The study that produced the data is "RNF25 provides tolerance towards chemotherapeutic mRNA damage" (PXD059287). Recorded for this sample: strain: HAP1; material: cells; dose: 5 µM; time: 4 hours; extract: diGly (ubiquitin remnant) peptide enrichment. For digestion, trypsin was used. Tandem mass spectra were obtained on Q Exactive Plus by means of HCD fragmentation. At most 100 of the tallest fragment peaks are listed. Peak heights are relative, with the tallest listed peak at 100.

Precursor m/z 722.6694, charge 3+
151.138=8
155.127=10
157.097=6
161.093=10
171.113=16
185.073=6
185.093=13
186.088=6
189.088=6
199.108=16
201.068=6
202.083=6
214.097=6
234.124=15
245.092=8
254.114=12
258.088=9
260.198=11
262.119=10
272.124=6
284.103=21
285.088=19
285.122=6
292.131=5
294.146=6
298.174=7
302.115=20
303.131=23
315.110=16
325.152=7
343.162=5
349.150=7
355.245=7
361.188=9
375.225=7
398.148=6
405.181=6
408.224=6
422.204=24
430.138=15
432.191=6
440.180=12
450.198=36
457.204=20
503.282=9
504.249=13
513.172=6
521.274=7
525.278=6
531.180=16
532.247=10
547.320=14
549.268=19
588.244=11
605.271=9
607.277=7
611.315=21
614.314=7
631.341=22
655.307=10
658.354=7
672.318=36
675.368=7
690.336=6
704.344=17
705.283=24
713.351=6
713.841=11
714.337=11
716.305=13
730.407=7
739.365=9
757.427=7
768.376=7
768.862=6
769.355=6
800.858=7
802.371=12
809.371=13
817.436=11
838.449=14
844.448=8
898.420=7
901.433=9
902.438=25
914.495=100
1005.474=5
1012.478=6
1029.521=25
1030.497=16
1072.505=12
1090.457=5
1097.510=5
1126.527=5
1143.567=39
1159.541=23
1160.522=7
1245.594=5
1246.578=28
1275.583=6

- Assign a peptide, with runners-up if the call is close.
  TSNFVPSSANMQYQGQQM(ox)K(+4)
Match confidence: 0.99

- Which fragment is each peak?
  151.138 is y1; 298.174 is y2; 611.315 is y5; 902.438 is y7; 1030.497 is y8; 1275.583 is y10; 809.371 is y14(2+); 189.088 is b2; 303.131 is b3; 450.198 is b4; 549.268 is b5; 1005.474 is b10; 408.224 is y3-H2O; 800.858 is y14-NH3(2+); 285.122 is b3-H2O; 432.191 is b4-H2O; 532.247 is b5-NH3; 802.371 is b8-H2O; 161.093 is a2; 422.204 is a4; 521.274 is a5

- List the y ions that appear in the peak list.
  y1, y2, y5, y7, y8, y10 and y14.